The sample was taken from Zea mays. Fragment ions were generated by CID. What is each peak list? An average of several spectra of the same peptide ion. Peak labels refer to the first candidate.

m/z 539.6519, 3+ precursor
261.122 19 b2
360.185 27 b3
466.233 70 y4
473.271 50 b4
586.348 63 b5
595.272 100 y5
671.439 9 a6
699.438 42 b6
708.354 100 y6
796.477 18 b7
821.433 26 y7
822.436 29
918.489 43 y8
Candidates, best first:
1. PYVLLLPIIEGSFR (firm, 99%)
PTMs: none
Bond coverage: 9 of 13